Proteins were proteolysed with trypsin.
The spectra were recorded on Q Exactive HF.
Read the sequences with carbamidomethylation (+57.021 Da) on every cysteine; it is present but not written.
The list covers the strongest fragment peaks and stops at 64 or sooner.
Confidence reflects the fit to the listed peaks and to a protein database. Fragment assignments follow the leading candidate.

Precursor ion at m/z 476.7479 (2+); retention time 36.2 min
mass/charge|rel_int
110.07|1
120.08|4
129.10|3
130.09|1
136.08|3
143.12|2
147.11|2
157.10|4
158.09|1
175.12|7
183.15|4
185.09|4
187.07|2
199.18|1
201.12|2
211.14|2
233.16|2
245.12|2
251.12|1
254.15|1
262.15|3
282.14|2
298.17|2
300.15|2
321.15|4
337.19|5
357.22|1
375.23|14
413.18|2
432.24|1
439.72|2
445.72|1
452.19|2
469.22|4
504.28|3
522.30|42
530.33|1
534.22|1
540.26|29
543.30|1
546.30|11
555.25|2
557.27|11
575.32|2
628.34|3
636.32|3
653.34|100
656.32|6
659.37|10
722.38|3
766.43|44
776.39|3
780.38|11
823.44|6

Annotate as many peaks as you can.
120.08 immonium F, 158.09 y1-NH3, 175.12 y1, 187.07 b2, 201.12 internal LS, 245.12 y2-NH3, 262.15 y2, 282.14 b3-H2O, 300.15 b3, 375.23 y3, 413.18 b4-H2O, 522.30 y4, 636.32 y5-NH3, 653.34 y5, 766.43 y6, 823.44 y7

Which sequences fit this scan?
  EGLMFLSR [99%]

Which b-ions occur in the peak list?
b2 and b3.

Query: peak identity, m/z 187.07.
mz=187.07; ion=b2; description=the first 2 residues (EG), charge 1+